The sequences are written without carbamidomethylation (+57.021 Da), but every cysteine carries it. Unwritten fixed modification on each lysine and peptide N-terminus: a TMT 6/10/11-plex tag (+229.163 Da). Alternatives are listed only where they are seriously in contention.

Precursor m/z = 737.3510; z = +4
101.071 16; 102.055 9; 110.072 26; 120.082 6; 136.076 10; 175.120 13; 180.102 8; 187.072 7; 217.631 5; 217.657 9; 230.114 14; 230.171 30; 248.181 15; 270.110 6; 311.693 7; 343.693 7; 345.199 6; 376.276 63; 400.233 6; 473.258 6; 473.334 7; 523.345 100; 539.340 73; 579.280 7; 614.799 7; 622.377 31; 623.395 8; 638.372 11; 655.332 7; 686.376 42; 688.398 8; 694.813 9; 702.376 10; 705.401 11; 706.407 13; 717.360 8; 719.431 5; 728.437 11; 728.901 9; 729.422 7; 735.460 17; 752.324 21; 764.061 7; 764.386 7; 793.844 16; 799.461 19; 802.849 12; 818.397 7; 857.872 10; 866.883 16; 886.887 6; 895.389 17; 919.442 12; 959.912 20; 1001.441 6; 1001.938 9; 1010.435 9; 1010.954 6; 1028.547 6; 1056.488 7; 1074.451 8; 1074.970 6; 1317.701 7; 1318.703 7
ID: DYFYTHTACDTQGETQLM[Oxidation]YK (confidence 99%)
Mods: oxidation on M18
Theoretical neutral mass: 2945.3617 Da
Matched intensity: 64%
Cleavages seen: 17 of 19
Protein: Endosome/lysosome-associated apoptosis and autophagy regulator 1 (Elapor1, B2RYC5)
Location: 72-91
Organism: Rattus norvegicus
Order not fixed by the main ion series: Y2-F3, H6-T7
Labelled peaks: Q immonium = 101.071, E immonium = 102.055, H immonium = 110.072, F immonium = 120.082, Y immonium = 136.076, int. GE = 187.072, int. TQ = 230.114, tag ion = 230.171, y3-CH4SO++ = 311.693, y3++ = 343.693, b1 = 345.199, y1 = 376.276, y4++ = 400.233, y2 = 539.340, b7++ = 579.280, b8++ = 614.799, y3-CH4SO = 622.377, b3 = 655.332, y3 = 686.376, b9++ = 694.813, y4-CH4SO = 735.460, b10++ = 752.324, b11-H2O++ = 793.844, y4 = 799.461, b11++ = 802.849, b4 = 818.397, b12-H2O++ = 857.872, b12++ = 866.883, b13-NH3++ = 886.887, b13++ = 895.389, b5 = 919.442, b14++ = 959.912, b15-H2O++ = 1001.441, b15-H2O++ iso1 = 1001.938, b15++ = 1010.435

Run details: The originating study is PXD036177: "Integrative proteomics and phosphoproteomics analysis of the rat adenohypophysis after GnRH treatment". This one is from Rattus norvegicus. Proteins were proteolysed with trypsin. Instrument used: Q Exactive HF. Fragmentation used: HCD.